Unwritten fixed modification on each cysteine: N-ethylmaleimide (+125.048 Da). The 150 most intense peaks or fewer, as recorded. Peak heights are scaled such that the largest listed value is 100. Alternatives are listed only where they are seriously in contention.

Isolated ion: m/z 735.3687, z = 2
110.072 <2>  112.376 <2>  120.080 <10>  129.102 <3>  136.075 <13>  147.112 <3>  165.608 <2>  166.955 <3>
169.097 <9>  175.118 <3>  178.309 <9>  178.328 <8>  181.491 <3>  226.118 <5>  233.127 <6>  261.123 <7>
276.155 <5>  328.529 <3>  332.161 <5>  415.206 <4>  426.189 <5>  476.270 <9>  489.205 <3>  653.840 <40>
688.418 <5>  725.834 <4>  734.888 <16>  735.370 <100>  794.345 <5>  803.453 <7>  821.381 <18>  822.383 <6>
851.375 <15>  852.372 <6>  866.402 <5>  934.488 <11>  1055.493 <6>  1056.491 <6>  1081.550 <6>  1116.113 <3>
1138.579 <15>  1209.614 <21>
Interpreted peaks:
- y1, 147.112
- y2, 276.155
- y4, 476.270
- y6, 688.418
- y7, 803.453
- y8, 934.488
- y9, 1081.550
- y10, 1138.579
- y11, 1209.614
- y12^2, 653.840
- b2, 261.123
- b3, 332.161
- y1-H2O, 129.102
- a2, 233.127
- precursor^2, 735.370
- int(PA), 169.097
- int(PAG), 226.118
- immonium F, 120.080
- immonium Y, 136.075
Top candidate: YPAGFMDVISIEK
Estimated confidence: 99%
Modified residues: none; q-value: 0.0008; Order not shown by the fragments: V8-I9, S10-I11

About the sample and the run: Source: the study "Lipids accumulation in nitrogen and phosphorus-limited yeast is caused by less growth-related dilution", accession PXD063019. Organisms in this study: Yarrowia lipolytica and Rhodotorula toruloides. Recorded for this sample: strain: IFO0880; material: cells; method: label-free data-dependent acquisition, Orbitrap Fusion Lumos. Proteins were cut into peptides with trypsin. Precursor fragmentation: HCD.